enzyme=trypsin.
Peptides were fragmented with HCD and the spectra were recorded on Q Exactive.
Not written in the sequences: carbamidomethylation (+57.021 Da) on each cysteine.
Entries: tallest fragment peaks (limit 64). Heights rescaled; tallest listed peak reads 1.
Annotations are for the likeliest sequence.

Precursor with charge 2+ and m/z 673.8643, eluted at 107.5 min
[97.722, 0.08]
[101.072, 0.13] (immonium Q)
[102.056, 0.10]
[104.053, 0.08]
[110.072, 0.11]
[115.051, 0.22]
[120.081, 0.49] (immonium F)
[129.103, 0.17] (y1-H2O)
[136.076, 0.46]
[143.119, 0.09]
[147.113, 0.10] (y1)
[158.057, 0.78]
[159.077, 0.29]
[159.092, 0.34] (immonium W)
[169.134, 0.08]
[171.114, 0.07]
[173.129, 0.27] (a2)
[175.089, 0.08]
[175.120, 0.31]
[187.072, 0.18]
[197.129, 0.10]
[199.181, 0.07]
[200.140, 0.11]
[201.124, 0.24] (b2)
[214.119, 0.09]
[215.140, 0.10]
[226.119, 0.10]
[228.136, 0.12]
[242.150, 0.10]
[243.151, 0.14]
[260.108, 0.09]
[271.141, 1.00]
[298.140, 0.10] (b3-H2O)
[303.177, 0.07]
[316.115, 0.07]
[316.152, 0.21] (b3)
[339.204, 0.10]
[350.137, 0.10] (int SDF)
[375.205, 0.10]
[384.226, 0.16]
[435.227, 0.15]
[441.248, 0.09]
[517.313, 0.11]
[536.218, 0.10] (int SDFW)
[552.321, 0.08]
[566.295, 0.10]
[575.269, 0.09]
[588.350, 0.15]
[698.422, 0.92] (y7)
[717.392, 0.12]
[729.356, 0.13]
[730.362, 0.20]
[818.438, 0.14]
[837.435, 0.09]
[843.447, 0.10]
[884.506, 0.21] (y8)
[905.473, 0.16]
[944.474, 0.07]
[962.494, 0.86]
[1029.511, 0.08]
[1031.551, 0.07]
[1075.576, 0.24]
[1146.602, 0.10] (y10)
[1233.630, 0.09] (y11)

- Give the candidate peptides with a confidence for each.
  ISDFWPGLQGVK
Match confidence: 99%

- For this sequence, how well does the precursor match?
  That is an error of +8.2 ppm, since the calculated m/z is 673.8588.

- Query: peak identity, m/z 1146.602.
  The identity of the m/z 1146.602 peak is y10: the last 10 residues (DFWPGLQGVK), charge 1+.

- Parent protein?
  Peptidase metallopeptidase domain-containing protein (NEMVEDRAFT_v1g32224, A7RJ23), residues 339 to 350.